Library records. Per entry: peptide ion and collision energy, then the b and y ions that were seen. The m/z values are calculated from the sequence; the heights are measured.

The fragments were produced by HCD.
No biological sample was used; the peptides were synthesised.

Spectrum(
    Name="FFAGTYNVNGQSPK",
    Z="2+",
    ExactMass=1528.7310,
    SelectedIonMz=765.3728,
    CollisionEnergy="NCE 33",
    peaks=[(147.113,22,"y1"),(244.166,48,"y2"),(295.144,100,"b2"),(331.198,37,"y3"),(366.181,15,"b3"),(459.256,8,"y4"),(516.278,34,"y5"),(630.321,67,"y6"),(729.389,33,"y7"),(843.432,78,"y8"),(1006.495,59,"y9"),(1107.543,25,"y10"),(1164.564,69,"y11"),(1235.601,94,"y12")]
)

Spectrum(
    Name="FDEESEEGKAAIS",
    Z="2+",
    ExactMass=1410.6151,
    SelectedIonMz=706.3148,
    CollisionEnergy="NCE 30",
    peaks=[(106.050,9,"y1"),(219.134,36,"y2"),(263.103,100,"b2"),(361.208,2,"y4"),(392.145,53,"b3"),(489.303,6,"y5"),(521.188,24,"b4"),(526.214,4,"b9 2+"),(546.325,24,"y6"),(561.733,26,"b10 2+"),(597.251,11,"b11 2+"),(608.220,8,"b5"),(675.367,20,"y7"),(737.262,9,"b6"),(804.410,15,"y8"),(866.305,11,"b7"),(891.442,36,"y9"),(923.326,5,"b8"),(1020.484,16,"y10"),(1051.422,7,"b9"),(1122.459,17,"b10"),(1149.527,10,"y11"),(1193.496,70,"b11"),(1264.554,8,"y12"),(1306.580,2,"b12")]
)

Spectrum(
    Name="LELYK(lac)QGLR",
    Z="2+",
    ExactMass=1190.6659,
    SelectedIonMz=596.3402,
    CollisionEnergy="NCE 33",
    peaks=[(175.119,16,"y1"),(243.134,72,"b2"),(288.203,4,"y2"),(337.203,3,"y5 2+"),(345.224,17,"y3"),(356.218,10,"b3"),(418.735,10,"y6 2+"),(473.283,33,"y4"),(475.277,5,"y7 2+"),(519.281,1,"b4"),(673.399,63,"y5"),(836.462,88,"y6"),(949.547,100,"y7"),(1078.589,25,"y8")]
)